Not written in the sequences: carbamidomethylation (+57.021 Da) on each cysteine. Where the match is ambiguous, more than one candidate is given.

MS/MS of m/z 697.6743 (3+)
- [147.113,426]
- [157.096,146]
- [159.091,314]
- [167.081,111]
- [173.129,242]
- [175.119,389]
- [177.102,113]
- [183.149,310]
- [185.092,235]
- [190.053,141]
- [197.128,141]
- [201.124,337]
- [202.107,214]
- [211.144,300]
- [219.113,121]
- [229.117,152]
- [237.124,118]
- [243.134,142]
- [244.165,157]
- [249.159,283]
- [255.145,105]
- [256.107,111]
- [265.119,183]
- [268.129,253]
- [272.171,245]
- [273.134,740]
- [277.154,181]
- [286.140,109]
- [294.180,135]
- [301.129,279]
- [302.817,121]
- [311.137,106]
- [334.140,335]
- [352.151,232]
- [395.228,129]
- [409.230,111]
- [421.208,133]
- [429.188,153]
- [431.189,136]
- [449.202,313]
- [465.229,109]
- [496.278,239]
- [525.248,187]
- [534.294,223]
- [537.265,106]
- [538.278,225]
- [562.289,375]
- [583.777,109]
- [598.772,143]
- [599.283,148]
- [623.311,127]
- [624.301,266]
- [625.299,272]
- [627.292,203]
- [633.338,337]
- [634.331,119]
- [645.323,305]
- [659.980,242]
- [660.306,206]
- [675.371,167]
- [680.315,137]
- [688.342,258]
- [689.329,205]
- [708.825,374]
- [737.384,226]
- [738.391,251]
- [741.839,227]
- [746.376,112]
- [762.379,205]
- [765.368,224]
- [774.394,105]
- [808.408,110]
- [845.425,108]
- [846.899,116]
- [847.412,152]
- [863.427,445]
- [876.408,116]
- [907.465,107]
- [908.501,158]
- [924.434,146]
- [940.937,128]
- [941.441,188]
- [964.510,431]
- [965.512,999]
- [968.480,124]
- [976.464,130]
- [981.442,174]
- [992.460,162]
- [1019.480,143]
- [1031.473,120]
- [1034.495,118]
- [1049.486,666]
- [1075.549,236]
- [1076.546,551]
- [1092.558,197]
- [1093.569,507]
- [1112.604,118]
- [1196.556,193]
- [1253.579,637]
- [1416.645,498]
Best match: LPSTYIYGFGETEHTTFK
Conf.: 99%
Modifications: none
Elemental formula: C98H139N21O30
Calculated mass: 2089.9997 Da
Error: +0.7 ppm
Matched intensity: 39%
Cleavages seen: 16 of 17
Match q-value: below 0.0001
Protein: Sucrase-isomaltase, intestinal (Mgam, A0A571BF69)
Organism: Mus musculus
Stretches of unproven order: S3-T4
Peak labels:
  147.113 y1 +K
  294.180 y2 +F
  395.228 y3 +T
  496.278 y4 +T
  633.338 y5 +H
  762.379 y6 +E
  863.427 y7 +T
  992.460 y8 +E
  1049.486 y9 +G
  525.248 y9++
  1196.556 y10 +F
  1253.579 y11 +G
  627.292 y11++
  1416.645 y12 +Y
  708.825 y12++
  765.368 y13++ +I
  846.899 y14++ +Y
  940.937 y16++ +ST
  659.980 y17+++ +P
  211.144 b2 +LP
  562.289 b5 +STY
  675.371 b6 +I
  277.154 y2-NH3
  845.425 y7-H2O
  1031.473 y9-H2O
  183.149 a2
  534.294 a5
  268.129 internal PST-H2O
  286.140 internal PST
  334.140 internal FGE
  352.151 internal STY
  449.202 internal PSTY
  941.441 y16++ 13C
Further peaks fit a co-eluting peptide: NWQGGILSGGFEK [z=2] - b2 301.129, b3 429.188, y5 537.265, y6 624.301, y7 737.384, y10 964.510

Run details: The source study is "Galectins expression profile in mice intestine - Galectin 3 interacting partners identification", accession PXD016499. The biological source of the sample is Mus musculus. Sample conditions: strain: C57BL/6; material: jejunum enterocytes. Protease used: trypsin. Fragmentation used: HCD.